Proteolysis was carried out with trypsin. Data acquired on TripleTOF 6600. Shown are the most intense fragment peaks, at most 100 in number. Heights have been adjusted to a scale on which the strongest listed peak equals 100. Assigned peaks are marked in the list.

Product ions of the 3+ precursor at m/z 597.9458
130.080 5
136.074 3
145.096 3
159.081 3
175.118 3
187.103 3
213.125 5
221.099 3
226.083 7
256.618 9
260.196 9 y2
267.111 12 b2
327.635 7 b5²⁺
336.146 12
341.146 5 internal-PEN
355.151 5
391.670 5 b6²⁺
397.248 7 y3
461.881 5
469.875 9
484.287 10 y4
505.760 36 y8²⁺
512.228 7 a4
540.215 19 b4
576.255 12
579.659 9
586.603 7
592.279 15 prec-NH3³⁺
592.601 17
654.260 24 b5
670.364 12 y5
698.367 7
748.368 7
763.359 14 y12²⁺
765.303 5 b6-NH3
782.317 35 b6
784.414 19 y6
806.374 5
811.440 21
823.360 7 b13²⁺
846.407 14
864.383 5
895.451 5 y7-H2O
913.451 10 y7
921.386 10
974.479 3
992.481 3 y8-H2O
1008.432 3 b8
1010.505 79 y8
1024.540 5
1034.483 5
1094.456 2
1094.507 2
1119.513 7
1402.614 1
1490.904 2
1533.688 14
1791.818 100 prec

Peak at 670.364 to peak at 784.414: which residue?
The residue mass of asparagine (N) is 114.043, which matches the gap of 114.050.

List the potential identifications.
HESWNQPENWSHLK [99%]